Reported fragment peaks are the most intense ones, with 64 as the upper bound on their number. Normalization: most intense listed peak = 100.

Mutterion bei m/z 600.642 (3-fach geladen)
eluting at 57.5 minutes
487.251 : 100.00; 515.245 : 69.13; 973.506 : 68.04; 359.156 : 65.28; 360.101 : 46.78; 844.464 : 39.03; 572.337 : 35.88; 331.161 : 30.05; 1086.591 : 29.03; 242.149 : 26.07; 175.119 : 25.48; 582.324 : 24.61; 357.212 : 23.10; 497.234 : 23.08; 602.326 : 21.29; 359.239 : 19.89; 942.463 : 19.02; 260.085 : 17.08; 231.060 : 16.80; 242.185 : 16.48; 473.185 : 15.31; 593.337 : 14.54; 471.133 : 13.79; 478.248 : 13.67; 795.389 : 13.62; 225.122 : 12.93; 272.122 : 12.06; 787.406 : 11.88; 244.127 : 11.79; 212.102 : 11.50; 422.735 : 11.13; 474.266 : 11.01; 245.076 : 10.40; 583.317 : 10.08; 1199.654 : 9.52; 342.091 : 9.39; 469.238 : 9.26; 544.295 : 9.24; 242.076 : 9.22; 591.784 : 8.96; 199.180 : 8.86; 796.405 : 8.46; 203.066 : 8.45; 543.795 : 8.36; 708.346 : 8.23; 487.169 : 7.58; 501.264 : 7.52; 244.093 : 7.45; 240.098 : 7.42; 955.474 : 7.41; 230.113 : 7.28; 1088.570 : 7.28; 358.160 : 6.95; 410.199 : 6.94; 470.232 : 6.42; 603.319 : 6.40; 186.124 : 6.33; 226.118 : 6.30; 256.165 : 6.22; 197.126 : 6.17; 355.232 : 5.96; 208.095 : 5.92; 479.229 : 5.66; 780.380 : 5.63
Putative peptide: LQDDELIEGK(cam)QDALR
Assignment confidence: 0.75
Observed mass: 1798.904 Da
Assigned peaks:
487.251 : 100.00 (y8^2); 515.245 : 69.13 (unassigned); 973.506 : 68.04 (y8); 359.156 : 65.28 (unassigned); 360.101 : 46.78 (int. DDE); 844.464 : 39.03 (y7); 572.337 : 35.88 (unassigned); 331.161 : 30.05 (unassigned); 1086.591 : 29.03 (y9); 242.149 : 26.07 (b2); 175.119 : 25.48 (y1); 582.324 : 24.61 (unassigned); 357.212 : 23.10 (unassigned); 497.234 : 23.08 (unassigned); 602.326 : 21.29 (y5); 359.239 : 19.89 (y3); 942.463 : 19.02 (unassigned); 260.085 : 17.08 (unassigned); 231.060 : 16.80 (unassigned); 242.185 : 16.48 (unassigned); 473.185 : 15.31 (int. DDEL); 593.337 : 14.54 (unassigned); 471.133 : 13.79 (unassigned); 478.248 : 13.67 (y8-H2O^2); 795.389 : 13.62 (unassigned); 225.122 : 12.93 (b2-NH3); 272.122 : 12.06 (unassigned); 787.406 : 11.88 (unassigned); 244.127 : 11.79 (unassigned); 212.102 : 11.50 (unassigned); 422.735 : 11.13 (y7^2); 474.266 : 11.01 (y4); 245.076 : 10.40 (unassigned); 583.317 : 10.08 (unassigned); 1199.654 : 9.52 (unassigned); 342.091 : 9.39 (int. DDE-H2O); 469.238 : 9.26 (unassigned); 544.295 : 9.24 (y9^2 M+1); 242.076 : 9.22 (unassigned); 591.784 : 8.96 (unassigned); 199.180 : 8.86 (unassigned); 796.405 : 8.46 (unassigned); 203.066 : 8.45 (unassigned); 543.795 : 8.36 (y9^2); 708.346 : 8.23 (unassigned); 487.169 : 7.58 (unassigned); 501.264 : 7.52 (unassigned); 244.093 : 7.45 (unassigned); 240.098 : 7.42 (unassigned); 955.474 : 7.41 (unassigned); 230.113 : 7.28 (unassigned); 1088.570 : 7.28 (unassigned); 358.160 : 6.95 (int. DEL); 410.199 : 6.94 (unassigned); 470.232 : 6.42 (unassigned); 603.319 : 6.40 (unassigned); 186.124 : 6.33 (unassigned); 226.118 : 6.30 (unassigned); 256.165 : 6.22 (unassigned); 197.126 : 6.17 (unassigned); 355.232 : 5.96 (unassigned); 208.095 : 5.92 (unassigned); 479.229 : 5.66 (unassigned); 780.380 : 5.63 (unassigned)

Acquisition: Derived from Cupriavidus metallidurans CH34. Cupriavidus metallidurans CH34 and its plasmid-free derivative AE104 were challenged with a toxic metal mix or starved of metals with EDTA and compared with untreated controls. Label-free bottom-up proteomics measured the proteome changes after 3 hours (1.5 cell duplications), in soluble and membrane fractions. Sample conditions: medium: Tris-buffered mineral salt medium with sodium gluconate. Enzyme: trypsin. MS instrument: Orbitrap Exploris 480 | fragmentation: HCD.